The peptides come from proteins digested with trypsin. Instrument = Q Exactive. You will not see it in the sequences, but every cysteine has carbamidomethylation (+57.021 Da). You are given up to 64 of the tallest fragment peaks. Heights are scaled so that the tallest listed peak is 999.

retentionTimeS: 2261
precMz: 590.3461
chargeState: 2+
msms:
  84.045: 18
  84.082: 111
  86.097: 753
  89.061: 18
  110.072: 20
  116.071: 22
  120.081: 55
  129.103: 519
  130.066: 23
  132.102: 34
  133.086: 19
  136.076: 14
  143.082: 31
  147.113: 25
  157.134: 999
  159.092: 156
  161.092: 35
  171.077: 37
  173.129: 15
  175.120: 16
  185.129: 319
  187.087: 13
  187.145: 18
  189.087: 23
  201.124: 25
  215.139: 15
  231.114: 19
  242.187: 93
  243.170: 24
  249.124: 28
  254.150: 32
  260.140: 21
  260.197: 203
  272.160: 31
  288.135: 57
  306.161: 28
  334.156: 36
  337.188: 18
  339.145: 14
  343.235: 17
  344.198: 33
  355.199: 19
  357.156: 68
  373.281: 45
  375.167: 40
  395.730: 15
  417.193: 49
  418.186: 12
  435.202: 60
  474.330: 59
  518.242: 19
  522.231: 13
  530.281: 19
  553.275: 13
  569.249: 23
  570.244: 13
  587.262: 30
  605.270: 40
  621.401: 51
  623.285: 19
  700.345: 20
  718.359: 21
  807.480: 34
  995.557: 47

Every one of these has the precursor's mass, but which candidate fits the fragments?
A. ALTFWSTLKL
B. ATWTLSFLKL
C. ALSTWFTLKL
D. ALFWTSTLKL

Answer: C
The number of matched b and y ions is 6 for A, 3 for B, 9 for C and 6 for D.

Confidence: high, 99%
Ion assignments:
  84.082 immonium K-NH3
  86.097 immonium L/I
  120.081 immonium F
  132.102 y1
  157.134 a2
  159.092 immonium W
  161.092 internal ST-CO
  171.077 internal ST-H2O
  173.129 internal LS-CO
  185.129 b2
  187.145 internal TL-CO
  189.087 internal ST
  201.124 internal LS
  215.139 internal TL
  231.114 internal FT-H2O
  242.187 y2-H2O
  243.170 y2-NH3
  249.124 internal FT
  254.150 b3-H2O
  260.140 internal TW-CO
  260.197 y2
  272.160 b3
  288.135 internal TW
  306.161 internal WF-CO
  334.156 internal WF
  343.235 internal TLK
  355.199 b4-H2O
  357.156 internal STW-H2O
  373.281 y3
  375.167 internal STW
  395.730 y6-NH3^2+
  417.193 internal TWF-H2O
  435.202 internal TWF
  474.330 y4
  621.401 y5
  807.480 y6
  995.557 y8